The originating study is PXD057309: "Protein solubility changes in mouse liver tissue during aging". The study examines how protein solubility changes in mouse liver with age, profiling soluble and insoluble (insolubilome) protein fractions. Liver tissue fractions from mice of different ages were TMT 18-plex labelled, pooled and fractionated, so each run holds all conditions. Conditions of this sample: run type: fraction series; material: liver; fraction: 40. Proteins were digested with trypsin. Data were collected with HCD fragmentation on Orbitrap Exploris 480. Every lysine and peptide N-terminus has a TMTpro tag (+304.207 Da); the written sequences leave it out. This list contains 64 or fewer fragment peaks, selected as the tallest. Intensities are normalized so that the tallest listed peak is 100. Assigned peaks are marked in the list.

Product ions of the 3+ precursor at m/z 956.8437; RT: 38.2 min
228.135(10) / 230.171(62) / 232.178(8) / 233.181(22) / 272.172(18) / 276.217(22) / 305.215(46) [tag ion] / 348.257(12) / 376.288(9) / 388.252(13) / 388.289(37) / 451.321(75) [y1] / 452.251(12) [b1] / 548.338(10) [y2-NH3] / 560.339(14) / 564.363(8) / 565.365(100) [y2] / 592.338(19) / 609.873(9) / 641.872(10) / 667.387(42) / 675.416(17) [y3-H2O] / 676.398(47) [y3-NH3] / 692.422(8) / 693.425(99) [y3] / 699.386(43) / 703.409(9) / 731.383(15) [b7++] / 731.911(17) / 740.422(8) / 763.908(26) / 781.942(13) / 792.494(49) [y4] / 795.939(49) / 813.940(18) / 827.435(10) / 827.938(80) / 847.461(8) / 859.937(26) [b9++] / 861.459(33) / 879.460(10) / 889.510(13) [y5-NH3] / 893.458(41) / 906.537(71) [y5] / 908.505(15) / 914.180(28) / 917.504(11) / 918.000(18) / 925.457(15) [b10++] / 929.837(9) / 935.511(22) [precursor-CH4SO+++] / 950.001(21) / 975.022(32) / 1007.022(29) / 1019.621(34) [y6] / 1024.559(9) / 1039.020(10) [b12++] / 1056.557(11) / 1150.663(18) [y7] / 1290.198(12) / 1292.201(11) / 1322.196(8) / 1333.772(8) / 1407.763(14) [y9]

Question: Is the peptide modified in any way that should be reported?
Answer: Yes. To report: oxidation on M1 and oxidation on M3.

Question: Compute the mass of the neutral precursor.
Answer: With 1.00728 as the proton mass, (m/z − 1.00728) × 3 = 2867.509 Da.

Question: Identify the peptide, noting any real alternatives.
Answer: M[Oxidation]SM[Oxidation]KEVDEQMLNVQNK
Estimated probability: 0.99

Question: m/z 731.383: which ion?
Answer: m/z 731.383, ion b7++, the first 7 residues (MSMKEVD), charge 2+.

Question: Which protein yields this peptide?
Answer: Tubulin beta-4B chain (Tubb4b, P68372), residues 321 to 336; the same sequence is also encoded elsewhere (other genes: 3).

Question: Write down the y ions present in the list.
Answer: y1, y2, y3, y4, y5, y6, y7 and y9.

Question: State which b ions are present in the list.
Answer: b1, b7, b9, b10 and b12.